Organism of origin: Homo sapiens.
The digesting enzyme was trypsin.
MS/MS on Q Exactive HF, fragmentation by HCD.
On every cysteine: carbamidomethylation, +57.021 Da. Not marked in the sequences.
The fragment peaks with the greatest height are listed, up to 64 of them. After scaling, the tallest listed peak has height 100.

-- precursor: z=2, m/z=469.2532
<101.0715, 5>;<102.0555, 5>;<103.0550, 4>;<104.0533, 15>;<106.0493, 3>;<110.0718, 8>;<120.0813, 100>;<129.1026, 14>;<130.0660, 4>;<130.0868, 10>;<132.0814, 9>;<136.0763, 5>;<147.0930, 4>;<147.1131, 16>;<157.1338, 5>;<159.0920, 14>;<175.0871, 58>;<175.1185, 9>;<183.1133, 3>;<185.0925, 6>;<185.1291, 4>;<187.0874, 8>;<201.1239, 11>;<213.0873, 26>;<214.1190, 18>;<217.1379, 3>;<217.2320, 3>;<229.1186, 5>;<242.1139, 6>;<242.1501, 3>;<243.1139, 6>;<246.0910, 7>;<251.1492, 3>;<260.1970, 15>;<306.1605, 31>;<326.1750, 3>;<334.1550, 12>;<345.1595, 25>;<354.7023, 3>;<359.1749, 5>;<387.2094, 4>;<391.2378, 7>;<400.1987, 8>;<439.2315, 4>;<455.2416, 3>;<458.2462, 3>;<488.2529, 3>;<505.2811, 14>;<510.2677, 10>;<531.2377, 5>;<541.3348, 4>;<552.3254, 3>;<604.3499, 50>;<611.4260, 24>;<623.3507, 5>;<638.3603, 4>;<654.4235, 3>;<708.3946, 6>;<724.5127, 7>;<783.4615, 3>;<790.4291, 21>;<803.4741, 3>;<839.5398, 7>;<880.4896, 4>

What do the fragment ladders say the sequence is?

At charge 2+, a precursor m/z of 469.2532 gives a neutral mass of 936.492 Da.

y series (read from the C-terminus; start 19.018, water plus a proton):
y1 147.1131: +128.0953 = K
y2 260.1970: +113.0839 = L/I
y3 391.2378: +131.0408 = M
y4 505.2811: +114.0433 = N
y5 604.3499: +99.0688 = V
y6 790.4291: +186.0792 = W
From the last y ion to the intact peptide (MH+): 147.07 = F

The peptide assignment is FWVNMIK, for which the calculated mass is 936.489 Da. The ladders do not distinguish L from I.

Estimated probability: 99%
Explained peaks: 120.0813 imm. F | 604.3499 y5 | 306.1605 a2 | 345.1595 internal VNM | 790.4291 y6 | 214.1190 internal VN | 147.1131 y1 | 104.0533 imm. M | 260.1970 y2 | 159.0920 imm. W | 129.1026 y1-H2O | 505.2811 y4 | 334.1550 b2 | 130.0868 y1-NH3 | 400.1987 internal WVN | 391.2378 y3 | 246.0910 internal NM | 359.1749 internal NMI | 531.2377 internal WVNM | 387.2094 y6-NH3^2 | 488.2529 y4-NH3 | 458.2462 internal VNMI